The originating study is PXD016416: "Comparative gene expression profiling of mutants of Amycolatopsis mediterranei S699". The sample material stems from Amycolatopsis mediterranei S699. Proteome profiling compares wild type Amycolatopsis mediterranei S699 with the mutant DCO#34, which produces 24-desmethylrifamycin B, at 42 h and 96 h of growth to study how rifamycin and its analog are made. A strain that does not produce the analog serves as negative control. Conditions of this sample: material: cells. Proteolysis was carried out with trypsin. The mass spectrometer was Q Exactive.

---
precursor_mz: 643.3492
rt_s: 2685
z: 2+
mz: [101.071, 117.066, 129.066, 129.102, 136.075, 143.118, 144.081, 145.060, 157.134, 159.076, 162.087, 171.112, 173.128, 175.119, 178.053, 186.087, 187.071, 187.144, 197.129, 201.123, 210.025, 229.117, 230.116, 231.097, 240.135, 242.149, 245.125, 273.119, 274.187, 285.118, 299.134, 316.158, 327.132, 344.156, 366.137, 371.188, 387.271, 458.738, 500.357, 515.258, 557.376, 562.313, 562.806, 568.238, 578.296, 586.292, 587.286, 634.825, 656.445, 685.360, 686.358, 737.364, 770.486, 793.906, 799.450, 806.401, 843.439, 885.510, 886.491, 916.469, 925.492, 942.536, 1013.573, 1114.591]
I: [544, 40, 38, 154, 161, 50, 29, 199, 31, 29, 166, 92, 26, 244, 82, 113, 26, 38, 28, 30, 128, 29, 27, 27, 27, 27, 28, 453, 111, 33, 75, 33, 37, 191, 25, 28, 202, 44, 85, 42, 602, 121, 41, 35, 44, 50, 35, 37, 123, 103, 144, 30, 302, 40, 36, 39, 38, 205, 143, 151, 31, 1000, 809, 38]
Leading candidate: SGQAGDNVGLLVR
Certainty: confident
Mods: none | Formula: C53H92N18O19 | Matched intensity: 71% | Bond coverage: 11 of 12 | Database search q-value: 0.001 | From protein: Elongation factor Tu (tuf, A0A9R0NR97) | Organism: Amycolatopsis mediterranei | Precursor neutral mass: 1284.684 Da | Termini: one end was not made by the enzyme | Order not shown by the fragments: S1-G2
Assignments: 175.119 y1; 274.187 y2; 387.271 y3; 500.357 y4; 557.376 y5; 656.445 y6; 770.486 y7; 885.510 y8; 942.536 y9; 1013.573 y10; 145.060 b2; 273.119 b3; 344.156 b4; 562.313 y11-H2O²⁺; 562.806 y11-NH3²⁺; 327.132 b4-NH3; 117.066 a2; 245.125 a3; 129.066 int. AG; 143.118 int. GL-CO; 171.112 int. GL; 186.087 int. GQ; 101.071 Imm-Q